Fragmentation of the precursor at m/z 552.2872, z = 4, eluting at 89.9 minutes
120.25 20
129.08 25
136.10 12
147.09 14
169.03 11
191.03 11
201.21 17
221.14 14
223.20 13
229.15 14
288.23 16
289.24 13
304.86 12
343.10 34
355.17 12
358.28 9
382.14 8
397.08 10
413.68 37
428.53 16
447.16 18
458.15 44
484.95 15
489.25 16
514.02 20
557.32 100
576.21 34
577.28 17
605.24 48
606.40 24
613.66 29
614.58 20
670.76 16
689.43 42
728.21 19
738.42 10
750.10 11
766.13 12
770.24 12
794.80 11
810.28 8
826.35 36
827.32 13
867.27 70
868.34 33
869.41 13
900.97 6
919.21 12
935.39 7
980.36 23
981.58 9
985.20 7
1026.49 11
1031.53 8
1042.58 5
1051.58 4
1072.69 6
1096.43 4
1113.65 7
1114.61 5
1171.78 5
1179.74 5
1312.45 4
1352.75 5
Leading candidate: VRSDFFDLLSSLHLEGQSR [secure]
PTMs: none
Chemical formula: C97H152N28O31
Calculated monoisotopic mass: 2205.1178 Da
Mass error: +0.8 ppm
Cleavages seen: 13 of 18
Interpreted peaks:
* 129.08 = b2(2+)
* 343.10 = b3
* 413.68 = y7(2+)
* 447.16 = y4
* 458.15 = b4
* 514.02 = y9(2+)
* 557.32 = y10(2+)
* 576.21 = y5
* 605.24 = b5
* 606.40 = b5 iso1
* 613.66 = y11(2+)
* 670.76 = y12(2+)
* 689.43 = y6
* 728.21 = y13(2+)
* 826.35 = y7
* 827.32 = y7 iso1
* 867.27 = b7
* 868.34 = b7 iso1
* 980.36 = b8
* 1026.49 = y9
* 1096.43 = y10-NH3
* 1113.65 = y10
* 1114.61 = y10 iso1

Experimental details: Material from Xenopus laevis was analysed. Recorded for this sample: material: egg extract; extract: biotinylated H3.3 N-terminal tail peptide pull-down, streptavidin beads. The digest was prepared with trypsin. Instrument = Orbitrap Fusion; fragmentation = HCD. Fragments were measured at unit resolution, so match them within 0.5 m/z.